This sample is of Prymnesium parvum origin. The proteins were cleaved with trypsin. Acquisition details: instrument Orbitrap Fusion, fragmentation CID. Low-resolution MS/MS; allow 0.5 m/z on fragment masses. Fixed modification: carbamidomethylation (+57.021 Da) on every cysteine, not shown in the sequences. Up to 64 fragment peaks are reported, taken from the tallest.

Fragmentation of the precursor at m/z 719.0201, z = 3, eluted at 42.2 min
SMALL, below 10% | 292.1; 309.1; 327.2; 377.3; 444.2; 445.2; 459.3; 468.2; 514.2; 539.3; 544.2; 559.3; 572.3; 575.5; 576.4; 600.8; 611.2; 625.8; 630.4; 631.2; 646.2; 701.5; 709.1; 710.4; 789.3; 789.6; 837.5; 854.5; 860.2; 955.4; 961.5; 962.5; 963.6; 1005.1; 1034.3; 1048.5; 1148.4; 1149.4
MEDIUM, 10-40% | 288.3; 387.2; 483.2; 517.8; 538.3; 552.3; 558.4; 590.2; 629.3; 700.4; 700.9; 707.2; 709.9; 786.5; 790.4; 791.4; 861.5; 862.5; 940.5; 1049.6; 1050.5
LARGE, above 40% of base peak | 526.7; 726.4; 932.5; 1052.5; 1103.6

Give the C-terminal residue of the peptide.
K = lysine.

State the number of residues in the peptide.
It has 19 residues.

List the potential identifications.
YQGIRPAPGYPTQPDHTEK (99%)

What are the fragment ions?
1103.6 (b10), 1052.5 (y9), 726.4 (y6), 526.7 (y9(2+)), 932.5 (y17(2+)), 552.3 (b10(2+)), 940.5 (b9 or b17(2+)), 517.8 (y9-H2O(2+)), 786.5 (b7), 629.3 (y5), 444.2 (b4-H2O), 292.1 (b2), 514.2 (y4), 955.4 (y8), 600.8 (b11(2+)), 377.3 (y3), 1005.1 (b18(2+)), 611.2 (y5-H2O), 837.5 (y7-NH3), 630.4 (y5 M+1), 854.5 (y7)

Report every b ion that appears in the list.
b2, b7, b10, b11 and b18.

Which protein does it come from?
methionine synthase (AB1Y20_000608, A0AB34K906), residues 1243 to 1261.

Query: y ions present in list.
y3, y4, y5, y6, y7, y8, y9 and y17.

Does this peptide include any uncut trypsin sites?
None were missed.